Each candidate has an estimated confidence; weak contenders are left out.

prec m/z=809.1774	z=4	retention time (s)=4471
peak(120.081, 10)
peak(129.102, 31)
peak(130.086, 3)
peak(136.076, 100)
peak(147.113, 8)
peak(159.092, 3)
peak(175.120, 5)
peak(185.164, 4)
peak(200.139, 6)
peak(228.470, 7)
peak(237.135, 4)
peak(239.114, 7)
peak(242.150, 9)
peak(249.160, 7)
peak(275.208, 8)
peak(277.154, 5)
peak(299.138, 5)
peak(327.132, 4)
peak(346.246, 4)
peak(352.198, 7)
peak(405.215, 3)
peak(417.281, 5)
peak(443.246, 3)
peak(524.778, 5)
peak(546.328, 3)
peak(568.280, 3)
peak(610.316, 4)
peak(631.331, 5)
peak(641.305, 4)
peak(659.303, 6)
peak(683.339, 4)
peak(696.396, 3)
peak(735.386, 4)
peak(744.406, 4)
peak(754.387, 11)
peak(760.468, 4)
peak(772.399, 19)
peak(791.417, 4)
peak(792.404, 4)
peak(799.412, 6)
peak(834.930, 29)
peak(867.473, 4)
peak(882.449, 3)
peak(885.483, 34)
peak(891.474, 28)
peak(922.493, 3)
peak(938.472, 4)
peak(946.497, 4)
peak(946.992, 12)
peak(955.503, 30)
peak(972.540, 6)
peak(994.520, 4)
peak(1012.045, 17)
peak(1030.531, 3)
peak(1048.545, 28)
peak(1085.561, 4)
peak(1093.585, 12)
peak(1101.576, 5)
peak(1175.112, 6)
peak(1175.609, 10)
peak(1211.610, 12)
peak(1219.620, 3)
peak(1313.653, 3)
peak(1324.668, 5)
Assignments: 147.113 y1+ +K; 275.208 y2+ +K; 346.246 y3+ +A; 417.281 y4+ +A; 546.328 y5+ +E; 972.540 y9+; 1101.576 y10+ +E; 1313.653 y12+ +PD; 735.386 y13++ +R; 799.412 y14++ +Q; 834.930 y15++ +A; 891.474 y16++ +I; 955.503 y17++ +Q; 1012.045 y18++ +L; 1093.585 y19++ +Y; 1175.112 y20++ +Y; 239.114 b2+ +TH; 352.198 b3+ +L; 772.399 b7+; 885.483 b8+ +L; 443.246 b8++; 1048.545 b9+ +Y; 524.778 b9++; 1211.610 b10+ +Y; 129.102 y1-H2O+; 130.086 y1-NH3+; 946.497 y17-H2O++; 946.992 y17-NH3++; 641.305 b6-H2O+; 754.387 b7-H2O+; 867.473 b8-H2O+; 1030.531 b9-H2O+; 744.406 a7+; 200.139 internal-AK; 242.150 internal-LQ; 249.160 internal-LY-CO; 277.154 internal-LY; 299.138 internal-YY-CO; 327.132 internal-YY; 405.215 internal-YLQ; 568.280 internal-YYLQ; 136.076 immonium Y; 1175.609 y20++ isotope
Sequences that fit:
#1 THLYGSLLYYLQIAQRPDEPDTLEAAKK (0.99)
Formula: C147H229N37O45; Monoisotopic mass: 3232.6768 Da; Intensity explained: 85%; Backbone bonds with an ion: 19 of 27; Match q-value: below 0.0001; Protein: Nuclear pore complex protein Nup205 (NUP205, Q92621); Residues: 1419-1446; Observed mass: 3232.680 Da; Residues the ladder does not order: T1-H2, Y4-L7, P17-D18, P20-L23

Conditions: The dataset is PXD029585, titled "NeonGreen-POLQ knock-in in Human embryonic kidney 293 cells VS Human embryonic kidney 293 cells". Species: Homo sapiens. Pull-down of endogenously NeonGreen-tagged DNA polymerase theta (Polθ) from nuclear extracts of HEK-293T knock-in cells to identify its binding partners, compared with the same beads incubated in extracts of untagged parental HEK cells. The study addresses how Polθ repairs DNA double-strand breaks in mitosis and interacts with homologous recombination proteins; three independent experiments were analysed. Enzyme used for proteolysis: trypsin. Fragmentation by HCD; spectra measured on Orbitrap Exploris 480.